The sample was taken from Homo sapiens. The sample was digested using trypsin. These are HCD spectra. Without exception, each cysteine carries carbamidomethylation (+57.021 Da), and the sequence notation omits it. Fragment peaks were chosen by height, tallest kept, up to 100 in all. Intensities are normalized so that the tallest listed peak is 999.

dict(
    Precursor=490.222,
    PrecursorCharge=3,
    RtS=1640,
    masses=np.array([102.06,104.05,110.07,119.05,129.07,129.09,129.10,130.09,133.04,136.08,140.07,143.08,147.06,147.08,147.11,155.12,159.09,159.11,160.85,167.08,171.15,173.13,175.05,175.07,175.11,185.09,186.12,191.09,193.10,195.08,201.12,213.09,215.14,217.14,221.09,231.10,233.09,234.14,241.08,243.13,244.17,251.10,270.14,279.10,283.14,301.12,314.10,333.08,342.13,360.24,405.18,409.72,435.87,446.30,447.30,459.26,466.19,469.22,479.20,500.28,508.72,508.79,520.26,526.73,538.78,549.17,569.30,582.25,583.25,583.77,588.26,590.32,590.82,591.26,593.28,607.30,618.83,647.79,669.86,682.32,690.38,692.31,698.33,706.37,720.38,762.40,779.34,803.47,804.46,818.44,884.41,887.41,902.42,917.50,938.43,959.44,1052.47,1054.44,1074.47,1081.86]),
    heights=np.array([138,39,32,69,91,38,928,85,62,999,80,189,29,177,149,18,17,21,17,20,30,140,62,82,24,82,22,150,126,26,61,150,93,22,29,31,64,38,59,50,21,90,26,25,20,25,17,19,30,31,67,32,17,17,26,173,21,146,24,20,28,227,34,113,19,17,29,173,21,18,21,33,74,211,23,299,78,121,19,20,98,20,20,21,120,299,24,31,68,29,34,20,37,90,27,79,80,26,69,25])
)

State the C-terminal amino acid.
K, that is, lysine.

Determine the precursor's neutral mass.
1467.644 Da, where the mass equals 3 times (m/z − 1.00728).

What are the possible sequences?
SSLEDGCLSCGRK [almost certain, 99%]

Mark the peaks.
102.06 E immonium, 129.10 y_1-H2O, 130.09 y_1-NH3, 133.04 C(cam) immonium, 147.08 a_2, 147.11 y_1, 175.07 b_2, 270.14 b_3-H2O, 333.08 internal DGC, 360.24 y_3, 469.22 y_8 2+, 520.26 y_4, 526.73 y_9 2+, 582.25 y_10-H2O 2+, 591.26 y_10 2+, 607.30 y_5, 647.79 y_11 2+, 682.32 y_12-H2O 2+, 720.38 y_6, 1052.47 y_9

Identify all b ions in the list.
b2.

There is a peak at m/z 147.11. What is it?
The signal at m/z 147.11 corresponds to y_1, namely the last residue (K), charge 1+.

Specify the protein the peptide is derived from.
DNA (cytosine-5)-methyltransferase 3B (DNMT3B, Q9UBC3), residues 429 to 441.